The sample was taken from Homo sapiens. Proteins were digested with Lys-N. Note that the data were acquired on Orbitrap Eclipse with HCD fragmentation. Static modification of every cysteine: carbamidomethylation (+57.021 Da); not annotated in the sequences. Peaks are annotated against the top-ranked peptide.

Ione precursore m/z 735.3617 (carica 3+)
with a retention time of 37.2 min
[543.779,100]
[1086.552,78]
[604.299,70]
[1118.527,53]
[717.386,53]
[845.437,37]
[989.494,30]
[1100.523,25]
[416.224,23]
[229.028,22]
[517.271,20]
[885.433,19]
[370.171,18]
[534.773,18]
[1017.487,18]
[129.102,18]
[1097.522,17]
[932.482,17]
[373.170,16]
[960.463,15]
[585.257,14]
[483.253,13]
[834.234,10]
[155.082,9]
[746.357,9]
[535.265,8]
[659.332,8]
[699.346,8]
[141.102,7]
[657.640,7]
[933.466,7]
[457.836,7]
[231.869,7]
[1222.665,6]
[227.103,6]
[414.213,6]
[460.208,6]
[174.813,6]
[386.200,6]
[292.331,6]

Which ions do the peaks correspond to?
y11^2 = 543.779, y11 = 1086.552, y6 = 604.299, b12 = 1118.527, y7 = 717.386, b9 = 845.437, y10 = 989.494, b12-H2O = 1100.523, y4 = 416.224, y5 = 517.271, int PGSQ = 370.171, y11-H2O^2 = 534.773, b11 = 1017.487, y9 = 932.482, int VN[+0.9840]GT = 373.170, b10 = 960.463, int PGSQL = 483.253, int PG = 155.082, b8 = 746.357, y11-NH3^2 = 535.265, b7 = 659.332, b9-H2O^2 = 414.213, int GSQL = 386.200

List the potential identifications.
1. KSPASTSSVN[+0.9840]GTPGSQLSTPRSG, probability 0.95

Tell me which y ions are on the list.
y4, y5, y6, y7, y9, y10 and y11.

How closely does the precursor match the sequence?
We calculate m/z 735.3645, so the error is -3.8 ppm.